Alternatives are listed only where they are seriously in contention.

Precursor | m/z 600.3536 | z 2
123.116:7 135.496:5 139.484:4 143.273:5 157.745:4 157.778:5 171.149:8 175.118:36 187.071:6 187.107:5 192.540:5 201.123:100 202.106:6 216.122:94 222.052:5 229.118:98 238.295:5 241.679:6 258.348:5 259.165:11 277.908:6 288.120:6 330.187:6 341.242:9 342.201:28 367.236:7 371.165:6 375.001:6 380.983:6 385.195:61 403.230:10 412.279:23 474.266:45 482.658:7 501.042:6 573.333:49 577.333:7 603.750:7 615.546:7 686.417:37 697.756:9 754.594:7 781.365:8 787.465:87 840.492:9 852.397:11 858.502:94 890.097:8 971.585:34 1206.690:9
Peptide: DLLATLVAIDR
Confidence: 99%
Next best: n/a
Share of listed intensity explained: 61% | Protein's organism: Candidatus Thiodictyon | Neutral mass: 1198.693 Da | Stretches of unproven order: D1-L2, I9-D10
Annotation:
175.118 y1 +R
403.230 y3 +ID
474.266 y4 +A
573.333 y5 +V
686.417 y6 +L
787.465 y7 +T
858.502 y8 +A
971.585 y9 +L
229.118 b2 +DL
342.201 b3 +L
840.492 y8-H2O
201.123 a2

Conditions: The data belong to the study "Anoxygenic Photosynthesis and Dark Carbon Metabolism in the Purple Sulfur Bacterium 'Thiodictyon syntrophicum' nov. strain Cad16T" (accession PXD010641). The sample was taken from Candidatus Thiodictyon syntrophicum str. Cad16. Proteins were digested with trypsin. Spectra were recorded on Q Exactive using HCD fragmentation.